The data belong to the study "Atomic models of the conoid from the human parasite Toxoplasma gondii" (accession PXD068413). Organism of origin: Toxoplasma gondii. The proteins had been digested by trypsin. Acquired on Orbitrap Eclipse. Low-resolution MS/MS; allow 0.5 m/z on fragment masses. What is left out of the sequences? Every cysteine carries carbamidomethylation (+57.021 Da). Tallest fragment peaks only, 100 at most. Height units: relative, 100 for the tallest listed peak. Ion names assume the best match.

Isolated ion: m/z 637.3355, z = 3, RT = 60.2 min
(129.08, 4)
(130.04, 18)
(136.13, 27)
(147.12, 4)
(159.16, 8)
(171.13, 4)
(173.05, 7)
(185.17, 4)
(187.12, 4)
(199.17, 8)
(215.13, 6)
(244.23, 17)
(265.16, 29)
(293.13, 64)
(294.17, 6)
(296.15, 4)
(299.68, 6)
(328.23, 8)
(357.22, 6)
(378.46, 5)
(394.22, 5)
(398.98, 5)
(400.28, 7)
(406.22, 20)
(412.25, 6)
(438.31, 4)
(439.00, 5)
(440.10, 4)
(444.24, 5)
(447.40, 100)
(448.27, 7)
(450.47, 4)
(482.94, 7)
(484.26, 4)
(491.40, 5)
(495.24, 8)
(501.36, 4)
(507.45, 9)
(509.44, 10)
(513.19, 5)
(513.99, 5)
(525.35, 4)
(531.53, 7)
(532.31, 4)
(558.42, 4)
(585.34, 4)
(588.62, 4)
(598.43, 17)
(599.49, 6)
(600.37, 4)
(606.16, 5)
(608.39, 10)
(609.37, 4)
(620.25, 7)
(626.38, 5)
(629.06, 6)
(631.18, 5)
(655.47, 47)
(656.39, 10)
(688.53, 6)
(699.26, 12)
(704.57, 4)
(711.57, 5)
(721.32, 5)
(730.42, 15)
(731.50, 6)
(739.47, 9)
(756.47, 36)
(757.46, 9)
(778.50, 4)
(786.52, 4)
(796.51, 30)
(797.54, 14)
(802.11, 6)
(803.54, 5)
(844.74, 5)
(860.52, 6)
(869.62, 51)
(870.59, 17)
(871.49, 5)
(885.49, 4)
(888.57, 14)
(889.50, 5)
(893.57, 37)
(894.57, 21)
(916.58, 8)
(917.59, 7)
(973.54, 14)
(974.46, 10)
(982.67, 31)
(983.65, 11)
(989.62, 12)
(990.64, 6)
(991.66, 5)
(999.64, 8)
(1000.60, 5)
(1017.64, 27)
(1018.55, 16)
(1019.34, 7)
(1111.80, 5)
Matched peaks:
501.36: y4
598.43: y5
796.51: y7
893.57: y8
447.40: y8^2
655.47: y11^2
357.22: b3
730.42: b6
916.58: b7
1017.64: b8
509.44: b8^2
778.50: y7-H2O
888.57: a7
159.16: imm. W
599.49: y5 M+1
731.50: b6 M+1
797.54: y7 M+1
894.57: y8 M+1
1018.55: b8 M+1
Candidate: VTRPFEWTPPTPQTPR
Assignment confidence: secure
Mods: none | Chemical formula: C88H132N24O24 | Precursor error: +0.0 ppm | Share of listed intensity explained: 35% | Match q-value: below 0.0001 | Protein match: Uncharacterized protein (TGME49_320030, A0A125YRH1) | Position in protein: 119-134 | Protein's organism: Toxoplasma gondii